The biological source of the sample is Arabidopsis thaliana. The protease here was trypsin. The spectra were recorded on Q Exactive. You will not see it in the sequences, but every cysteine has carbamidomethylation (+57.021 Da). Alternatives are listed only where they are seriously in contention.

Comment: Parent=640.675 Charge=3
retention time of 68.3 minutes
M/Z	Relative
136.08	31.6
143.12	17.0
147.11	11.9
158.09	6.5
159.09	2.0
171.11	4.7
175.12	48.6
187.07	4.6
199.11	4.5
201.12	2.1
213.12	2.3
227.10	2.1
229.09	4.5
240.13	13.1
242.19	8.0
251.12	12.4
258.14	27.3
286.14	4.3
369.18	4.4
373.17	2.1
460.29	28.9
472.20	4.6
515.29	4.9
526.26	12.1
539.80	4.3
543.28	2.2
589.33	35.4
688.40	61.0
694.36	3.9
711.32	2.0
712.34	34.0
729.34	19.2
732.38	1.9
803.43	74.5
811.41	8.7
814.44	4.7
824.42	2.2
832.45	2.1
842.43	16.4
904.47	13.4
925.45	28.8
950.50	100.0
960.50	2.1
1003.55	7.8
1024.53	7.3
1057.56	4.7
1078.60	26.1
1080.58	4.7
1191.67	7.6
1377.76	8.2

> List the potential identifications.
KEDGIGELKFDVETAIR, 0.99

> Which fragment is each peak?
950.50	y8
803.43	y7
688.40	y6
175.12	y1
589.33	y5
460.29	y4
258.14	b2
1078.60	y9
729.34	b7
143.12	int. GI-CO
842.43	b8
240.13	b2-H2O
1377.76	y12
242.19	int. LK
1191.67	y10
158.09	y1-NH3
515.29	a5
171.11	int. GI
814.44	a8
187.07	int. GE
286.14	int. DGI
539.80	y9++
824.42	b8-H2O
543.28	b5
373.17	b3
711.32	b7-H2O

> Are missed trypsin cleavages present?
The number of missed sites is 2: after K1 and K9.